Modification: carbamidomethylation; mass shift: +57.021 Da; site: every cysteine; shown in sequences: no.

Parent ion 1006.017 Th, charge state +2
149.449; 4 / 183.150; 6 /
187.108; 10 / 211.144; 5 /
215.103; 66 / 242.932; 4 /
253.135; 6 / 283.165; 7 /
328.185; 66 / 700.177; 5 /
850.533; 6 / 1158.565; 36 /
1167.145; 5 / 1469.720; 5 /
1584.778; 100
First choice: DVLVPLSEPEIEDWLEK - high
Mods: none
Calculated mass: 2010.0197 Da
Share of listed intensity explained: 89%
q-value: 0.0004
From protein: DNA polymerase epsilon subunit (NEMVEDRAFT_v1g108175, A7S7Y2)
Measured neutral mass: 2010.019 Da
Order taken from the database: D1-V2, P5-E8, P9-K17
Assignments: internal-PL-28 (183.150) | a2 (187.108) | internal-PL (211.144) | b2 (215.103) | b3 (328.185) | y9 (1158.565) | y12-18 (1469.720) | y13 (1584.778)

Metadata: In terms of species, the sample is from Nematostella vectensis. The proteins were cleaved with trypsin. Analysis was carried out on Q Exactive. Where isotope peaks gave a fragment's charge, it was converted to its singly charged m/z.